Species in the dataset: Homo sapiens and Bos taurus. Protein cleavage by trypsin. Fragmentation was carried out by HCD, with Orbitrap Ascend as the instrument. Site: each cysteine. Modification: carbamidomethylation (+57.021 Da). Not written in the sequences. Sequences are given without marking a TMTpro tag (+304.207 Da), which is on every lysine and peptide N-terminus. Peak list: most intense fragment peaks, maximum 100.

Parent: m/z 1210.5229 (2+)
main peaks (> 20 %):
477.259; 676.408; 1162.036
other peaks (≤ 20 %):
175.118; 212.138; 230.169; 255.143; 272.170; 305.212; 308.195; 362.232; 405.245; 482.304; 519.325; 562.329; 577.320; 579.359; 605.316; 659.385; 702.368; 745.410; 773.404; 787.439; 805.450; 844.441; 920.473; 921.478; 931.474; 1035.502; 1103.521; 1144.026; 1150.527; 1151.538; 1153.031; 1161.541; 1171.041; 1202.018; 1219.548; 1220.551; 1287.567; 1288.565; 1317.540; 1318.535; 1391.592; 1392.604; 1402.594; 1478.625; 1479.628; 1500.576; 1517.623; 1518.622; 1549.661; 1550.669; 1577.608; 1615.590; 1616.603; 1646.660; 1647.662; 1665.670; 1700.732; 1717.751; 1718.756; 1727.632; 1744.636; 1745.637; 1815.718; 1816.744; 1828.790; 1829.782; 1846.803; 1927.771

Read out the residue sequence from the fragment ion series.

The precursor at m/z 1210.5229 with charge 2+ has a neutral mass of 2419.031 Da.

Series: y; read from: C-terminus; start: water plus a proton (19.018):
y1 175.118: +156.100 = R
y2 272.170: +97.052 = P
y4 482.304: +210.134 = maybe L/I + P; order not shown
y5 579.359: +97.055 = P
y6 676.408: +97.049 = P
y7 805.450: +129.042 = E
y8 920.473: +115.023 = D
y9 1035.502: +115.029 = D
y10 1150.527: +115.025 = D
y ion 1815.718: +665.191 = a stretch that the mass alone does not identify
The last y ion falls 604.32 short of MH+, which corresponds to maybe H + Y, or N + W, after taking off the terminal +304.21; order not shown

We read the b series from the N-terminus, starting from a proton (1.007):
b1 362.232: +361.225 = G with the terminal +304.21
b2 477.259: +115.027 = D
b3 605.316: +128.057 = Q
b4 702.368: +97.052 = P
b5 773.404: +71.036 = A
b6 844.441: +71.037 = A
b7 931.474: +87.033 = S
b9 1103.521: +172.047 = maybe D + G; order not shown
b ion 1500.576: +397.055 = a stretch that the mass alone does not identify
b ion 1615.590: +115.014 = D
b ion 1744.636: +129.046 = E

The complement of y 1150.527 lies 167.00 from b 1103.521: S(+79.97)

Reading, N- to C-terminus: GDQPAAS<gap 172.047>S[+79.9663]DDDEPP<gap 210.134>PR (unresolved stretches are given as masses).

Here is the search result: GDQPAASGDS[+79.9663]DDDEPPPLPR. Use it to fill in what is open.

Gap 172.047 -> GD (172.048)
Gap 210.134 -> PL (210.137)
The whole peptide comes to 2419.050 Da, against 2419.031 measured.

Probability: 99%
Annotation: 676.408 (y_6); 477.259 (b_2); 605.316 (b_3); 805.450 (y_7); 1647.662 (b_14-H3PO4 iso1); 1161.541 (p-H3PO4++); 1202.018 (p-NH3++); 844.441 (b_6); 921.478 (y_8 iso1); 272.170 (y_2); 920.473 (y_8); 1035.502 (y_9); 773.404 (b_5); 1646.660 (b_14-H3PO4); 1518.622 (b_13-H3PO4 iso1); 1745.637 (b_14 iso1); 579.359 (y_5); 1220.551 (y_11-H3PO4 iso1); 787.439 (y_7-H2O); 1103.521 (b_9); 1717.751 (y_17-H3PO4); 1517.623 (b_13-H3PO4); 577.320 (a_3); 1744.636 (b_14); 1219.548 (y_11-H3PO4); 931.474 (b_7); 659.385 (y_6-NH3); 1550.669 (y_15-H3PO4 iso1); 362.232 (b_1); 1392.604 (y_13-H3PO4 iso1); 255.143 (y_2-NH3); 482.304 (y_4); 1391.592 (y_13-H3PO4); 308.195 (internal-PPL); 562.329 (y_5-NH3); 405.245 (internal-PPPL); 305.212 (intact tag); 1150.527 (y_10); 1478.625 (y_14-H3PO4); 175.118 (y_1); 1288.565 (b_11-H3PO4 iso1); 1402.594 (b_12-H3PO4); 1549.661 (y_15-H3PO4); 1500.576 (b_12); 745.410 (a_5); 1287.567 (b_11-H3PO4); 1815.718 (y_17); 1615.590 (b_13); 702.368 (b_4)